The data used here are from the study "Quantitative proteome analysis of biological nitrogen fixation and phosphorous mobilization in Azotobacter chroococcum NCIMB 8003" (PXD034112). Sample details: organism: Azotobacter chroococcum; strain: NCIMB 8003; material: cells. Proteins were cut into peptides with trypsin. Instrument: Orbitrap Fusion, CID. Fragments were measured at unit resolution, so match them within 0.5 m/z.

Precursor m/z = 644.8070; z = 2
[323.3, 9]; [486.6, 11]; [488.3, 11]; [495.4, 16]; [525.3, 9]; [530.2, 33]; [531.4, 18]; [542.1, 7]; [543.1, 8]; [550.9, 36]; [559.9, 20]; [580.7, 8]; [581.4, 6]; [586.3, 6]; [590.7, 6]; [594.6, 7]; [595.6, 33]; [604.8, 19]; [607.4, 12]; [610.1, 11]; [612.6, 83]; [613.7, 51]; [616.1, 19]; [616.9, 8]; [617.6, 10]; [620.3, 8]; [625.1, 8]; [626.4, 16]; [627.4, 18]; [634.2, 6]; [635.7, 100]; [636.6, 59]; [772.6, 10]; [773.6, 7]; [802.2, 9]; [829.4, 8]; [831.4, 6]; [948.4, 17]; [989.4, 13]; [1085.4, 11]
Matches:
1. VAEC[Carbamidomethyl]GHFFHGK	near certain, 99%
PTMs: carbamidomethylation on C4 | Chemical formula: C58H81N17O15S | Calculated monoisotopic mass: 1287.5819 Da | Precursor mass error: +13.6 ppm | Matched intensity: 25% | Bonds covered: 8 of 10 | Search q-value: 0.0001 | Stretches of unproven order: H6-F7, G10-K11
Fragment assignments:
[323.3, 9] = y3-H2O; [486.6, 11] = ?; [488.3, 11] = y4; [495.4, 16] = y8^2+; [525.3, 9] = ?; [530.2, 33] = ?; [531.4, 18] = ?; [542.1, 7] = ?; [543.1, 8] = ?; [550.9, 36] = y9-H2O^2+; [559.9, 20] = y9^2+; [580.7, 8] = ?; [581.4, 6] = ?; [586.3, 6] = y10-H2O^2+; [590.7, 6] = ?; [594.6, 7] = ?; [595.6, 33] = y10^2+; [604.8, 19] = ?; [607.4, 12] = ?; [610.1, 11] = ?; [612.6, 83] = ?; [613.7, 51] = ?; [616.1, 19] = ?; [616.9, 8] = ?; [617.6, 10] = ?; [620.3, 8] = ?; [625.1, 8] = ?; [626.4, 16] = ?; [627.4, 18] = ?; [634.2, 6] = ?; [635.7, 100] = ?; [636.6, 59] = ?; [772.6, 10] = y6; [773.6, 7] = ?; [802.2, 9] = ?; [829.4, 8] = y7; [831.4, 6] = ?; [948.4, 17] = b8; [989.4, 13] = y8; [1085.4, 11] = b9